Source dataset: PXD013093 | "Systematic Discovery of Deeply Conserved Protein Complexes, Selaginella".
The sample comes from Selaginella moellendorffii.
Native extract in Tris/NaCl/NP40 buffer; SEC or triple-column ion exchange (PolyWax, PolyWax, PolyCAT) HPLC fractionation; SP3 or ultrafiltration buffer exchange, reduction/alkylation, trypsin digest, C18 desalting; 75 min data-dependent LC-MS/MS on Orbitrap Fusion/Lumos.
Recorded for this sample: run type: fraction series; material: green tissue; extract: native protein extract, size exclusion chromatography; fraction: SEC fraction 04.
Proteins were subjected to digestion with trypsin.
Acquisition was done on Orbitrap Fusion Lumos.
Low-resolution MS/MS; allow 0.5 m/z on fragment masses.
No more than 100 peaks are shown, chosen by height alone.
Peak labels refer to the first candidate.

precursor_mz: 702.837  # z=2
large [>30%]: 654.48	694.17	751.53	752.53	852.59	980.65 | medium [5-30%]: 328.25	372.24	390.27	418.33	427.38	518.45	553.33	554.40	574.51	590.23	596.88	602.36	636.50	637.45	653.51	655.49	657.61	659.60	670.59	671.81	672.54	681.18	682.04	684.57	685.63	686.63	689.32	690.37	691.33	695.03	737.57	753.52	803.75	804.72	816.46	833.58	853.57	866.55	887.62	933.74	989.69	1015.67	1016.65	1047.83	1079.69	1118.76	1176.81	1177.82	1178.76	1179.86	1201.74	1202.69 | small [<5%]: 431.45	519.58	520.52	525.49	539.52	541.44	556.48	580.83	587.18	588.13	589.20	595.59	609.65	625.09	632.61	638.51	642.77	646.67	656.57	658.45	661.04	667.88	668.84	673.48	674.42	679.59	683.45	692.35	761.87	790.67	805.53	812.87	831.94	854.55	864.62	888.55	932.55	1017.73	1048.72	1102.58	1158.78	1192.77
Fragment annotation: 431.45 y4, 518.45 y5, 932.55 y8, 602.36 b5, 1102.58 b9, 1201.74 b10, 694.17 parent-H2O++, 519.58 y5 isotope, 1202.69 b10 isotope
Ranked matches: {"VEEDEVWSQVGK": "90%"}
Modified residues: none
Matched intensity: 15%
Cleavages seen: 6 of 11
Measured neutral mass: 1403.659 Da
Order taken from the database: V1-D4, V6-W7, G11-K12